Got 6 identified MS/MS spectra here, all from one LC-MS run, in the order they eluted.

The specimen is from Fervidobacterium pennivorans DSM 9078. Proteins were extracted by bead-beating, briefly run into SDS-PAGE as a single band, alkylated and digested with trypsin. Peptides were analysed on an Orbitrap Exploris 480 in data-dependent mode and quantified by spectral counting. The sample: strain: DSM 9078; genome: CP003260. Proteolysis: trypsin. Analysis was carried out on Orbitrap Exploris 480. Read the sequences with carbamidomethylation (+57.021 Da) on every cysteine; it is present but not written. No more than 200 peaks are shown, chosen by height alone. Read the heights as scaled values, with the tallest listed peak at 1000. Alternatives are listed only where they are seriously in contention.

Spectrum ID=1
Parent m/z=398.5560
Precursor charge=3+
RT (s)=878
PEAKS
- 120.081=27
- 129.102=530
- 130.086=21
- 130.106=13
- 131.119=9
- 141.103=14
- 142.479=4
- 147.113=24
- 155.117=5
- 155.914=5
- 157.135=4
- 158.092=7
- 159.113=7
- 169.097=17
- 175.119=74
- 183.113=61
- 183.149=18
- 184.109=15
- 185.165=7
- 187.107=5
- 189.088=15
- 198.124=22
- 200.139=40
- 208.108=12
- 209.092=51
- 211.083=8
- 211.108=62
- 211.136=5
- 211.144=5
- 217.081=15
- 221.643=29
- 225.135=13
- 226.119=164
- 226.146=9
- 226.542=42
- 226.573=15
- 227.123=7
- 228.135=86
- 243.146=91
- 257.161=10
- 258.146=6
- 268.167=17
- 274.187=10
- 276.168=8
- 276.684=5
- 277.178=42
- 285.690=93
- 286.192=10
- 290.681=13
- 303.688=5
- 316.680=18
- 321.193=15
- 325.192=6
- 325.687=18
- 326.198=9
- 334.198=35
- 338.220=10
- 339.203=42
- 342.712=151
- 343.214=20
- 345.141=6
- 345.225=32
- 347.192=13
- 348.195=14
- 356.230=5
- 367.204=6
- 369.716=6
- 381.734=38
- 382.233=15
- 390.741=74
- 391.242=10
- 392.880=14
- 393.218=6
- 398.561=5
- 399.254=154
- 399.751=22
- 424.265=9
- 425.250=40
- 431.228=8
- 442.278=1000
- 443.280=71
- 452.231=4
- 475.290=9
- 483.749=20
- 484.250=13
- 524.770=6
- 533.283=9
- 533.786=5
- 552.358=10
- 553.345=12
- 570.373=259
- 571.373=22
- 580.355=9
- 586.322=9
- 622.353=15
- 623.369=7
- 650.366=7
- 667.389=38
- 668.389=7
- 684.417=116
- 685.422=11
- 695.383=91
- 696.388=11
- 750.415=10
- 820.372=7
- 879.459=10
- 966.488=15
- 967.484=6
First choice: KVSEQFKAEK
Estimated confidence: 0.90
Also possible: none
Molecular formula: C53H88N14O17 | Precursor mass error: +0.8 ppm | Matched intensity: 18% | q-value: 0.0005 | Protein's organism: Fervidobacterium pennivorans
Ions assigned: immonium F (120.081); y_1-H2O (129.102); y_1-NH3 (130.086); y_1-H2O iso1 (130.106); y_1 (147.113); b_2-NH3 (211.144); y_2-H2O (258.146); y_3 (347.192); precursor-NH3^3+ (392.880); precursor-NH3^3+ iso1 (393.218); y_7-H2O^2+ (431.228); y_4 (475.290); y_8^2+ (483.749); y_8^2+ iso1 (484.250); y_9-NH3^2+ (524.770); y_9^2+ (533.283); y_9^2+ iso1 (533.786); y_5 (622.353); y_6 (750.415); y_7 (879.459); y_8 (966.488); y_8 iso1 (967.484)

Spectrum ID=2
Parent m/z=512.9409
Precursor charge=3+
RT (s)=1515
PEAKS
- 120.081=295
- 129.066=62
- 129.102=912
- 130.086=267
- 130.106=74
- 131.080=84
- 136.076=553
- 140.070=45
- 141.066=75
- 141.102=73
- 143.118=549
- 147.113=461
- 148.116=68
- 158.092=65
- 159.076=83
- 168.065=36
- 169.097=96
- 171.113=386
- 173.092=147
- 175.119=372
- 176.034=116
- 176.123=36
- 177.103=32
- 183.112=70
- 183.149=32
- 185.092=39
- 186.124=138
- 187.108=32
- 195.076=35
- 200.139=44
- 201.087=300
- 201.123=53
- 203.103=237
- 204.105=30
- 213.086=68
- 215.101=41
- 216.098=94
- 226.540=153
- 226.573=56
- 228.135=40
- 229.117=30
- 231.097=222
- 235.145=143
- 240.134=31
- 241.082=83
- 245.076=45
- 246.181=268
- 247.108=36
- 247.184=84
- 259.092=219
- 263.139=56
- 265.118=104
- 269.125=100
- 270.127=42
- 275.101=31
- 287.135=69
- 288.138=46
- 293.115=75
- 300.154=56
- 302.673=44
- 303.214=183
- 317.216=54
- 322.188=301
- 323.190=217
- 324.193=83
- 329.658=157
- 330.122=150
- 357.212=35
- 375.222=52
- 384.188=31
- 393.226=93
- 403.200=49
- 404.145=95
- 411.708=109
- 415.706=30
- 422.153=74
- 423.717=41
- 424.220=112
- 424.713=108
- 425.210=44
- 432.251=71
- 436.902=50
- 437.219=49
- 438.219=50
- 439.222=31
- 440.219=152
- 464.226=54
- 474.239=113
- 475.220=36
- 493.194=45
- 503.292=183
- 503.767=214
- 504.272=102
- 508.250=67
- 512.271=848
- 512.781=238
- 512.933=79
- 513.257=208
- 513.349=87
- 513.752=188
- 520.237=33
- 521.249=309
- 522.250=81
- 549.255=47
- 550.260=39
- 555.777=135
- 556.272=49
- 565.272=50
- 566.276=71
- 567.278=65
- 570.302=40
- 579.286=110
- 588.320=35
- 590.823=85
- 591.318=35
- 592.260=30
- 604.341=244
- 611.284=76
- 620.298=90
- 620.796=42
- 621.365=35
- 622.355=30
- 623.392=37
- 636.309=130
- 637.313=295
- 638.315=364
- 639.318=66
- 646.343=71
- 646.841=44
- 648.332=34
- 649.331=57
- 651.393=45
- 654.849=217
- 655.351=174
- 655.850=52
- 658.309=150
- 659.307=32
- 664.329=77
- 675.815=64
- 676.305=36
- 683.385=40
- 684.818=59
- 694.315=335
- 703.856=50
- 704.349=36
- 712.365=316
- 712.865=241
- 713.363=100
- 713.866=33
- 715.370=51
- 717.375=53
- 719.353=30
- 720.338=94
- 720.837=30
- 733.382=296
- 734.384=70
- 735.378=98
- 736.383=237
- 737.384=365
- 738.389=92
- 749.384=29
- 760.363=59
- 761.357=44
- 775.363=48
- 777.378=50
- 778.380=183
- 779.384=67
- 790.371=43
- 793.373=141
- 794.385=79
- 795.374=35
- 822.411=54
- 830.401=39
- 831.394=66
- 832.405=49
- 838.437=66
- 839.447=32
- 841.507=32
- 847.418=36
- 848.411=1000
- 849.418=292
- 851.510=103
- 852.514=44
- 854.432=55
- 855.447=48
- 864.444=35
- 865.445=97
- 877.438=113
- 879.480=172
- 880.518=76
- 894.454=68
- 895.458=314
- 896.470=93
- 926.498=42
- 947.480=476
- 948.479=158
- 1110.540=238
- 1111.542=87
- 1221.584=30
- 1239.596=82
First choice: IDQGRLPVHGSMAR
Estimated confidence: 0.90
Also possible: none
Molecular formula: C64H109N23O19S | Precursor mass error: +1.2 ppm | Matched intensity: 12% | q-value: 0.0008 | Protein's organism: Fervidobacterium pennivorans
Ions assigned: y_1-NH3 (158.092); y_1 (175.119); y_1 iso1 (176.123); a_2 (201.123); b_2 (229.117); y_6^2+ (329.658); y_12^3+ (436.902); y_4 (464.226); y_5 (521.249); y_5 iso1 (522.250); b_5 (570.302); y_11^2+ (590.823); y_12^2+ (654.849); y_12^2+ iso1 (655.351); y_12^2+ iso2 (655.850); y_6 (658.309); y_6 iso1 (659.307); b_6 (683.385); y_13-NH3^2+ (703.856); y_13^2+ (712.365); y_13^2+ iso1 (712.865); y_13^2+ iso2 (713.363); y_13^2+ iso3 (713.866); y_8 (854.432)
Apparently also in the isolation window: VAEEYVDETAEKR, 3+, precursor 513.58. Ions: b_2 (171.113); b_3 (300.154); y_2 (303.214); y_4 (503.292); b_5 (592.260); y_5 (604.341); y_6 (733.382); y_7 (848.411); y_8 (947.480); y_9 (1110.540)

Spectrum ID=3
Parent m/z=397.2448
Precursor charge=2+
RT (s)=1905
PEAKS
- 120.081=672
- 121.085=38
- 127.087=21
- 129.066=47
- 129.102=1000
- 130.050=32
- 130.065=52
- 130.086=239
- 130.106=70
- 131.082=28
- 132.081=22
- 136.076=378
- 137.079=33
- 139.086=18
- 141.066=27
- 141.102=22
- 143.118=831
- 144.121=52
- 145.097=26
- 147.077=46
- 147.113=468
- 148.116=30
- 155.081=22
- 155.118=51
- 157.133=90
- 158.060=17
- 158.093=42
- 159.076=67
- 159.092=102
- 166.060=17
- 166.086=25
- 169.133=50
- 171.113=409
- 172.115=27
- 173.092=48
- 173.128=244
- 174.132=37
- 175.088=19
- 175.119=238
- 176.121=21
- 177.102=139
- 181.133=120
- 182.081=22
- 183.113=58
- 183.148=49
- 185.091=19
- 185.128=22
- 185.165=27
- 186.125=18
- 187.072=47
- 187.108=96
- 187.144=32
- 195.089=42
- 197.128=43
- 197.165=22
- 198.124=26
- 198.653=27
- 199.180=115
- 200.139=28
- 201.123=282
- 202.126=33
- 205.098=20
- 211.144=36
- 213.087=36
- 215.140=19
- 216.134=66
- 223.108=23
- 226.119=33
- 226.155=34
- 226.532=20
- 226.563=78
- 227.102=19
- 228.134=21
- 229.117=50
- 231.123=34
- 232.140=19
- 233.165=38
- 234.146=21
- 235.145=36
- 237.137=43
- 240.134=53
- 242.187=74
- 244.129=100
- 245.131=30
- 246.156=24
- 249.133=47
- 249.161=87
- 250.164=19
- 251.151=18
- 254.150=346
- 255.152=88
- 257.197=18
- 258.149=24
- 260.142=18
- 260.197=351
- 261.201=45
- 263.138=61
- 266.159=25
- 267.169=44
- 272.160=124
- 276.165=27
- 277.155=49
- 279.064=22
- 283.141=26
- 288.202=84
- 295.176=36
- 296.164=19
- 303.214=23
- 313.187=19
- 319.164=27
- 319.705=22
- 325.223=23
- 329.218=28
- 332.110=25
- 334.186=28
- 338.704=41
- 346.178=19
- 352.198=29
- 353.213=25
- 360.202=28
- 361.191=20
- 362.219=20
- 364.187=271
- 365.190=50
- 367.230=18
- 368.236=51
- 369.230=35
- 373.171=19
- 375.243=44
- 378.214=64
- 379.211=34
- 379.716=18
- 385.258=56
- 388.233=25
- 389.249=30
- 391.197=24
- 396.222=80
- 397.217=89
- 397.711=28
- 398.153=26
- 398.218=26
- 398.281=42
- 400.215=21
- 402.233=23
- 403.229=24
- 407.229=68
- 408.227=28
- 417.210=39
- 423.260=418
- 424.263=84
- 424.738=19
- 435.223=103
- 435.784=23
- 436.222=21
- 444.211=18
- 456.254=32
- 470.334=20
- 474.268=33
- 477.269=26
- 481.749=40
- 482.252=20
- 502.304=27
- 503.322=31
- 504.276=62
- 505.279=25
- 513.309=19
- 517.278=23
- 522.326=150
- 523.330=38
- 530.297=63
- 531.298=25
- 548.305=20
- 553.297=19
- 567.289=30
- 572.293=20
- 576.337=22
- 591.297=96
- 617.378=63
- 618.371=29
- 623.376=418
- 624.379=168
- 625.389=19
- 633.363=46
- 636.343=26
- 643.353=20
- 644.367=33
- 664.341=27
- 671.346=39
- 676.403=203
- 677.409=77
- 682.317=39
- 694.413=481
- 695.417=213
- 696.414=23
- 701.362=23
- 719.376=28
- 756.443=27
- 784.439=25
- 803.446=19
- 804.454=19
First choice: VATVYLK
Estimated confidence: 0.99
Also possible: none
Molecular formula: C38H64N8O10 | Precursor mass error: +0.6 ppm | Matched intensity: 57% | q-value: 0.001 | Protein's organism: Fervidobacterium pennivorans
Ions assigned: y_1-H2O (129.102); y_1-NH3 (130.086); immonium Y (136.076); immonium Y iso1 (137.079); a_2 (143.118); a_2 iso1 (144.121); internal-AT-CO (145.097); y_1 (147.113); y_1 iso1 (148.116); internal-AT-H2O (155.081); b_2 (171.113); b_2 iso1 (172.115); internal-AT (173.092); internal-TV-CO (173.128); internal-TV-CO iso1 (174.132); internal-TV-H2O (183.113); internal-TV (201.123); internal-TV iso1 (202.126); internal-VY-CO (235.145); y_2-H2O (242.187); internal-YL-CO (249.161); internal-YL-CO iso1 (250.164); b_3-H2O (254.150); b_3-H2O iso1 (255.152); y_2 (260.197); y_2 iso1 (261.201); internal-VY (263.138); b_3 (272.160); internal-YL (277.155); y_6-H2O^2+ (338.704); internal-TVY-H2O (346.178); internal-TVY (364.187); internal-TVY iso1 (365.190); y_3 (423.260); y_3 iso1 (424.263); internal-ATVY (435.223); internal-TVYL (477.269); y_4 (522.326); y_4 iso1 (523.330); y_5 (623.376); y_5 iso1 (624.379); y_6-H2O (676.403); y_6-H2O iso1 (677.409); y_6 (694.413); y_6 iso1 (695.417); y_6 iso2 (696.414)

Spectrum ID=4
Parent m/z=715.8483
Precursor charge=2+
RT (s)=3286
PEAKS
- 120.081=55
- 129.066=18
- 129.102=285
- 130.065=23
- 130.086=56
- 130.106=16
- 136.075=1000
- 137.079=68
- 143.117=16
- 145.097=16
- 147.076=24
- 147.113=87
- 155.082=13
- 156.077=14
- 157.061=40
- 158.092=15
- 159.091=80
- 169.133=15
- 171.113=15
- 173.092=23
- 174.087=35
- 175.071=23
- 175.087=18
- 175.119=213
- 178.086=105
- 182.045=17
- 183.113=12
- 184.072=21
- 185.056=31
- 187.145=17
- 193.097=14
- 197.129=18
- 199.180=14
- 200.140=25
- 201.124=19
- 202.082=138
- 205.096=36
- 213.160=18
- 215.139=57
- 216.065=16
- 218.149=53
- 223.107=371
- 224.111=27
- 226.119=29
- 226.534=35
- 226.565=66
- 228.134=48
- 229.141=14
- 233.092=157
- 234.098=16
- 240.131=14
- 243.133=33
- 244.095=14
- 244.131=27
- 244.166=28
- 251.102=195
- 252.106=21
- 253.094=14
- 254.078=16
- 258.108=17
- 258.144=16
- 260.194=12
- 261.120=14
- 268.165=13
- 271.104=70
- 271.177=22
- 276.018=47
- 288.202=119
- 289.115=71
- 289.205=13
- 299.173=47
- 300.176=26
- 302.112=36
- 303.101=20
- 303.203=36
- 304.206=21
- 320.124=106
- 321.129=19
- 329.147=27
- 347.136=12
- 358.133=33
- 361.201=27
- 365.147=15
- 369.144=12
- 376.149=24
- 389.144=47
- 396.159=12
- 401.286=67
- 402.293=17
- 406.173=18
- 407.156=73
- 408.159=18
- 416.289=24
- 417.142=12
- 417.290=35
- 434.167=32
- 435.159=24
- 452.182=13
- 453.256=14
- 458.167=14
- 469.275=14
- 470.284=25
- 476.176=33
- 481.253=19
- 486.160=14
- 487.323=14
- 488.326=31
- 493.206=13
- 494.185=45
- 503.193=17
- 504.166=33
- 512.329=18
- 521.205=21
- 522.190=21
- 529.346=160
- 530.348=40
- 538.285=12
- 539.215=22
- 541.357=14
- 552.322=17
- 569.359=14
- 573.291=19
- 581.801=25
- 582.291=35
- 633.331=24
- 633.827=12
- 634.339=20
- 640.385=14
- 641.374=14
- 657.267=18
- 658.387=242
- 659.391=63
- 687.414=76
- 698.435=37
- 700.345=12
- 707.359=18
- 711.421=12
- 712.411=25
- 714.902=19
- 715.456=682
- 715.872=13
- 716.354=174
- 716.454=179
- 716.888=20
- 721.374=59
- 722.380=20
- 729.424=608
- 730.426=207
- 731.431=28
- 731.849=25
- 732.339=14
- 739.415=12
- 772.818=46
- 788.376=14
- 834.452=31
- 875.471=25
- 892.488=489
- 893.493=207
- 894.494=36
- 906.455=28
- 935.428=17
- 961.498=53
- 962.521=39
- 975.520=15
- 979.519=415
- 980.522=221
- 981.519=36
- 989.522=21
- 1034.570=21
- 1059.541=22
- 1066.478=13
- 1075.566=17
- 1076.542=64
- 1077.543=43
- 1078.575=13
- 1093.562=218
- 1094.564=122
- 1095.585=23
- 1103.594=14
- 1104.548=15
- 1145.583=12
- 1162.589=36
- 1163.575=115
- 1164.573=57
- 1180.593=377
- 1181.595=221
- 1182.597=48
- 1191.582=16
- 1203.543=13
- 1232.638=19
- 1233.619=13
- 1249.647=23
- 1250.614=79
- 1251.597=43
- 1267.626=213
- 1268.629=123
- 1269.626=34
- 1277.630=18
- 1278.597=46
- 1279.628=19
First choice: YSSNSYAEQILR
Estimated confidence: 0.99
Also possible: none
Molecular formula: C62H95N17O22 | Precursor mass error: -1.2 ppm | Matched intensity: 61% | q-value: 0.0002 | Protein's organism: Fervidobacterium pennivorans
Ions assigned: immonium Y (136.075); immonium Y iso1 (137.079); internal-SS-CO (147.076); internal-SS-H2O (157.061); y_1-NH3 (158.092); internal-SN-CO (174.087); internal-SS (175.071); y_1 (175.119); internal-SN-H2O (184.072); internal-SN (202.082); a_2 (223.107); a_2 iso1 (224.111); b_2-H2O (233.092); b_2-H2O iso1 (234.098); b_2 (251.102); b_2 iso1 (252.106); internal-EQ (258.108); internal-SSN-H2O (271.104); y_2-NH3 (271.177); y_2 (288.202); internal-SSN (289.115); y_2 iso1 (289.205); b_3-H2O (320.124); b_3-H2O iso1 (321.129); internal-AEQ (329.147); internal-NSY-H2O (347.136); internal-NSY (365.147); internal-SSNS (376.149); y_3 (401.286); y_3 iso1 (402.293); b_4-H2O (434.167); b_4 (452.182); y_8-H2O^2+ (481.253); y_4 (529.346); y_4 iso1 (530.348); y_9-H2O^2+ (538.285); y_10-H2O^2+ (581.801); y_10-NH3^2+ (582.291); y_5 (658.387); y_5 iso1 (659.391); y_6-H2O (711.421); y_6 (729.424); y_6 iso1 (730.426); y_6 iso2 (731.431); y_7 (892.488); y_7 iso1 (893.493); y_7 iso2 (894.494); y_8 (979.519); y_8 iso1 (980.522); y_8 iso2 (981.519); y_9-NH3 (1076.542); y_9-NH3 iso1 (1077.543); y_9 (1093.562); y_9 iso1 (1094.564); y_10-H2O (1162.589); y_10-NH3 (1163.575); y_10-NH3 iso1 (1164.573); y_10 (1180.593); y_10 iso1 (1181.595); y_10 iso2 (1182.597); y_11 (1267.626); y_11 iso1 (1268.629); y_11 iso2 (1269.626)

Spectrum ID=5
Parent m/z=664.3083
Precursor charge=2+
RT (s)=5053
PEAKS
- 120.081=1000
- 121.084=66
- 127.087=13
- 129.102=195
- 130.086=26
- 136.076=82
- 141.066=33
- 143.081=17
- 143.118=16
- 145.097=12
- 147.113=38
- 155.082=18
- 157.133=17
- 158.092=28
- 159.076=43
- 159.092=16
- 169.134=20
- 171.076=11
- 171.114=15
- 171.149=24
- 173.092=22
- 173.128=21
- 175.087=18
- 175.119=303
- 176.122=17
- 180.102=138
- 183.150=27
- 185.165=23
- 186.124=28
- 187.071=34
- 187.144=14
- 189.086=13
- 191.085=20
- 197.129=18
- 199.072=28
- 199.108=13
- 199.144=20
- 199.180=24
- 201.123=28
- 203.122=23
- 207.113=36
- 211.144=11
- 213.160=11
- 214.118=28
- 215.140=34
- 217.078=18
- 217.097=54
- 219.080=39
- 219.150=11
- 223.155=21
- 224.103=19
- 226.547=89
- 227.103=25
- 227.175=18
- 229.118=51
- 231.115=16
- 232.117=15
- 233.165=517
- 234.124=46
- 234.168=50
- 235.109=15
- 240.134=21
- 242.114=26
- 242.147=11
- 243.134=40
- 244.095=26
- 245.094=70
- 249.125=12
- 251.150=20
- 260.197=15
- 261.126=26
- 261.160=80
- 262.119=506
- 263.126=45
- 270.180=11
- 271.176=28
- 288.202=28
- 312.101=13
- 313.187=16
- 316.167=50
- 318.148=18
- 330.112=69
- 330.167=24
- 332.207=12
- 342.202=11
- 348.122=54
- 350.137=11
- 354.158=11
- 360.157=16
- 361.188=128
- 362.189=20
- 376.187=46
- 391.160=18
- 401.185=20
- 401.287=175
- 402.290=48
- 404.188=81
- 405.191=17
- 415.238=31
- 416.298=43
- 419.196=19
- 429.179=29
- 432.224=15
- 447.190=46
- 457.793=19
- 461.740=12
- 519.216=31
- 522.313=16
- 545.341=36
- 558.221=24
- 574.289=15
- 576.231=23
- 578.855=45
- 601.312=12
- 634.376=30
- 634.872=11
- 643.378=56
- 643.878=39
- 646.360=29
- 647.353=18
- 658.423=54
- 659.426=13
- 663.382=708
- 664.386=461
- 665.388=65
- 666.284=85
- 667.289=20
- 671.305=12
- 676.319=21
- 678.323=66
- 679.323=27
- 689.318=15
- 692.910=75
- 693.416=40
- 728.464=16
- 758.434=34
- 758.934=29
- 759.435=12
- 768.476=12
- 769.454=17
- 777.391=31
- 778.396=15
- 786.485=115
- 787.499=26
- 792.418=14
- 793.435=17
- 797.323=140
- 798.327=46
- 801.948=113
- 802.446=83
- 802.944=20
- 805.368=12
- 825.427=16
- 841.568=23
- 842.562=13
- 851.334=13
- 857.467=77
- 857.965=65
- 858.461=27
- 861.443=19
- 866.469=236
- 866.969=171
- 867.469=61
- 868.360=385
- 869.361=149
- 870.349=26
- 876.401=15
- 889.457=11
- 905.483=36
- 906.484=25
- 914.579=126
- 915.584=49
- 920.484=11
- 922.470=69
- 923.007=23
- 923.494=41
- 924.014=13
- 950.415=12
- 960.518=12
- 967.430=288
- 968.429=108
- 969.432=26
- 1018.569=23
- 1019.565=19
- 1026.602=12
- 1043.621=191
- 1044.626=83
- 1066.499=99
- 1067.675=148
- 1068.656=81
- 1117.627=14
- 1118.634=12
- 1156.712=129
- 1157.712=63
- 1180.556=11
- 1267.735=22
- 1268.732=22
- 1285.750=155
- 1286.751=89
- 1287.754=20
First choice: FNVVAMFDNDR
Estimated confidence: 0.99
Also possible: none
Molecular formula: C58H86N16O18S | Precursor mass error: -0.5 ppm | Matched intensity: 31% | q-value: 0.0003 | Protein's organism: Fervidobacterium pennivorans
Ions assigned: immonium F (120.081); immonium F iso1 (121.084); y_1-NH3 (158.092); y_1 (175.119); y_1 iso1 (176.122); a_2 (234.124); b_2-NH3 (245.094); b_2 (262.119); internal-VVA (270.180); internal-NVV (313.187); b_3 (361.188); b_3 iso1 (362.189); y_3 (404.188); y_3 iso1 (405.191); y_4 (519.216); y_5 (666.284); y_5 iso1 (667.289); y_6 (797.323); y_6 iso1 (798.327); y_7-NH3 (851.334); y_7 (868.360); y_7 iso1 (869.361); y_8 (967.430); y_8 iso1 (968.429); y_8 iso2 (969.432); y_9 (1066.499)
Apparently also in the isolation window: FIESMVEIEKQLEKIR, 3+, precursor 664.70. Ions: b_2 (261.160); y_2 (288.202); y_3 (416.298); y_4 (545.341); y_5 (658.423); y_6 (786.485); y_7 (914.579); y_8 (1043.621); y_10 (1285.750)

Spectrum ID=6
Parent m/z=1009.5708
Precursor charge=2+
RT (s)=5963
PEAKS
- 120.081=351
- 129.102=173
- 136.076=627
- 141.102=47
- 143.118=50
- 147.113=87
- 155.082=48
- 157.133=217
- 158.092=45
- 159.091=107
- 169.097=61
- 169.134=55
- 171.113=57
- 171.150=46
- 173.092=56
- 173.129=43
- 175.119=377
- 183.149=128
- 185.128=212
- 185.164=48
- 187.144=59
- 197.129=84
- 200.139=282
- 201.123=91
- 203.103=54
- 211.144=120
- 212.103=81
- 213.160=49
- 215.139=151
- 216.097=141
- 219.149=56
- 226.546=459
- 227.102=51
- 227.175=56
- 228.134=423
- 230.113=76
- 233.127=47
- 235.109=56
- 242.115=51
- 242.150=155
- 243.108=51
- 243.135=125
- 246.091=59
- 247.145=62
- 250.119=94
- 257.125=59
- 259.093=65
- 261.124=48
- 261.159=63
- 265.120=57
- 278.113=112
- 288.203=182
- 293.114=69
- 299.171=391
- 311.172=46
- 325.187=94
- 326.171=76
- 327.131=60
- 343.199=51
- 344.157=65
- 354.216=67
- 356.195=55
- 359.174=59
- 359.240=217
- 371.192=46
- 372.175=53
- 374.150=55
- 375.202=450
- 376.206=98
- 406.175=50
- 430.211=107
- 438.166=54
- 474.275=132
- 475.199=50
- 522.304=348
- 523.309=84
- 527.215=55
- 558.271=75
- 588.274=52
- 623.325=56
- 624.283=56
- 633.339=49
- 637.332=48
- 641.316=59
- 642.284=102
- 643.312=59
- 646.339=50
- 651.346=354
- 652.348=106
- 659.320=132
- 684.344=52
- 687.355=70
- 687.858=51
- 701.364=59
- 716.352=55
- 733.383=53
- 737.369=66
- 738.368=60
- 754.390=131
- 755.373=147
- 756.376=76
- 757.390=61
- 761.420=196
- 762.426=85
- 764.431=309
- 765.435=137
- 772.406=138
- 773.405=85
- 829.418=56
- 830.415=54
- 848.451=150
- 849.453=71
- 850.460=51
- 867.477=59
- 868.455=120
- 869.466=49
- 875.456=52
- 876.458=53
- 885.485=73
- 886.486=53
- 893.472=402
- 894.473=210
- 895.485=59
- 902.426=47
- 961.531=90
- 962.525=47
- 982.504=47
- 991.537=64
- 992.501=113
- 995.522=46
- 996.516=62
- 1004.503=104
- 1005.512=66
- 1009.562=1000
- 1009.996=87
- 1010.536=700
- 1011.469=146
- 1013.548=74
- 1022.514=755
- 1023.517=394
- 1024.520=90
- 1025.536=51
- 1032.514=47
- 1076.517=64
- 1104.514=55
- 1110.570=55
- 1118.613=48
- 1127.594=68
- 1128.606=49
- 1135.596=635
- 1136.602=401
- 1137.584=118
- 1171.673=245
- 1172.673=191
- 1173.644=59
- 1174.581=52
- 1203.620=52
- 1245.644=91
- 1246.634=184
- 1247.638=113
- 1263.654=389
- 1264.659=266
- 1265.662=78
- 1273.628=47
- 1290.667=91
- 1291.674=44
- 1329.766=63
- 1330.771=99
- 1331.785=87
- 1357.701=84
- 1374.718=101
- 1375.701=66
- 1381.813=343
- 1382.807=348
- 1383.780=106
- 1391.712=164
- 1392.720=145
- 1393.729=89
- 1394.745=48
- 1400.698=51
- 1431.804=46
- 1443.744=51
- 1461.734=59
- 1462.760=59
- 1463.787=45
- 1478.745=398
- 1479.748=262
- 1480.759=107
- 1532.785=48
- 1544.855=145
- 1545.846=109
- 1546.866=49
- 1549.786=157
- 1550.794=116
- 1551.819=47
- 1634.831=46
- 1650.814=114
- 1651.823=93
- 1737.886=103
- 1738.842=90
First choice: NIFVYPLPIISPEQFLK
Estimated confidence: 0.99
Also possible: none
Molecular formula: C100H152N20O24 | Precursor mass error: -0.9 ppm | Matched intensity: 20% | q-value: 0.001 | Protein's organism: Fervidobacterium pennivorans
Ions assigned: immonium F (120.081); y_1-H2O (129.102); immonium Y (136.076); y_1 (147.113); a_2 (200.139); b_2 (228.134); b_3 (375.202); b_3 iso1 (376.206); b_4 (474.275); b_5 (637.332); y_6 (761.420); y_6 iso1 (762.426); y_13-NH3^2+ (764.431); y_7 (848.451); y_7 iso1 (849.453); y_7 iso2 (850.460); y_8 (961.531); y_10 (1171.673); y_10 iso1 (1172.673); y_12 (1381.813); y_12 iso1 (1382.807); y_13 (1544.855); y_13 iso1 (1545.846)